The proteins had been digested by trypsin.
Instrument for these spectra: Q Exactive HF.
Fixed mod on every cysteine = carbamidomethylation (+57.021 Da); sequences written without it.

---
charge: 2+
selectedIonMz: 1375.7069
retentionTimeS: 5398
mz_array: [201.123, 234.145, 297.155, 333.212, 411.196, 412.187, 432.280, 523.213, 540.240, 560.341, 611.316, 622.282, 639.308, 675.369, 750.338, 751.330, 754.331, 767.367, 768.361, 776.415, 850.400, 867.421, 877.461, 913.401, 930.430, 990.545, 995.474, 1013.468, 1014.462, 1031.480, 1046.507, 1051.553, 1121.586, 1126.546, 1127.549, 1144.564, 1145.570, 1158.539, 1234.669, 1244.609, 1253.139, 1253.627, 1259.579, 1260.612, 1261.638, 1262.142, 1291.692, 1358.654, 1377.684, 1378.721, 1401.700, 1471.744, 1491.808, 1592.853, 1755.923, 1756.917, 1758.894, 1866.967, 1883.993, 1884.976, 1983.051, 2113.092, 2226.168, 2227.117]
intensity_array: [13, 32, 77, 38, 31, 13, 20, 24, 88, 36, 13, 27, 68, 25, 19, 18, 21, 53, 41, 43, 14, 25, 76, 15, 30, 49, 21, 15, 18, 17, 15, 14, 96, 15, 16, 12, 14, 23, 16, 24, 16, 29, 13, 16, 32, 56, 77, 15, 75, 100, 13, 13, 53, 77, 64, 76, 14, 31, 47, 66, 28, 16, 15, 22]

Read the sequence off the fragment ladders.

The precursor is at m/z 1375.7069, its charge is 2+, and its neutral mass is 2749.399 Da.

With water plus a proton (19.018) as the starting point, the y ladder from the C-terminus reads:
y2 234.145: +215.127 = tentatively K + S, order unknown
y3 333.212: +99.067 = V
y4 432.280: +99.068 = V
y5 560.341: +128.061 = Q
y6 675.369: +115.028 = D
y7 776.415: +101.046 = T
y8 877.461: +101.046 = T
y9 990.545: +113.084 = L/I
y10 1121.586: +131.041 = M
y11 1234.669: +113.083 = L/I
y12 1291.692: +57.023 = G
y13 1378.721: +87.029 = S
y14 1491.808: +113.087 = L/I
y15 1592.853: +101.045 = T
y16 1755.923: +163.070 = Y
y17 1883.993: +128.070 = Q
y18 1983.051: +99.058 = V
Final y -> MH+: 767.36 = an open gap

b series, reading in from the N-terminus, initial value a proton (1.007):
b 639.308: +638.301 = an open gap
b 867.421: +228.113 = tentatively D + L/I, or E + V, or M + P, order unknown
b 995.474: +128.053 = Q
b 1158.539: +163.065 = Y
b 1259.579: +101.040 = T

Given the precursor mass, the b ion at 639.308 and the y ion at 1983.051 break bonds that are 129.05 apart: E

Putting the steps together: [gap 638.301]EVQYTLSGLMLTTDQVV[gap 215.127]. This is not a full sequence. L is written for L/I.

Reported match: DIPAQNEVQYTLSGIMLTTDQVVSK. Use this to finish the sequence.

- DIPAQN: calculated 638.302, observed 638.301
- SK: calculated 215.127, observed 215.127
Whole peptide: calculated 2749.384 Da, measured 2749.399.

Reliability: very likely, 90%
What each peak is: a2 at 201.12, y2 at 234.15, internal PAQ at 297.16, y3 at 333.21, internal PAQN at 411.20, y4 at 432.28, internal PAQNE at 540.24, y5 at 560.34, a6 at 611.32, b6-NH3 at 622.28, b6 at 639.31, y6 at 675.37, b7-H2O at 750.34, b7-NH3 at 751.33, y7 at 776.42, b8-NH3 at 850.40, b8 at 867.42, y8 at 877.46, y9 at 990.55, b9 at 995.47, y10 at 1121.59, b10 at 1158.54, y11 at 1234.67, y23-NH3++ at 1253.14, b11 at 1259.58, y23++ at 1261.64, y23++ 13C at 1262.14, y12 at 1291.69, y13 at 1378.72, y14 at 1491.81, y15 at 1592.85, y16 at 1755.92, y16 13C at 1756.92, y17-NH3 at 1866.97, y17 at 1883.99, y18 at 1983.05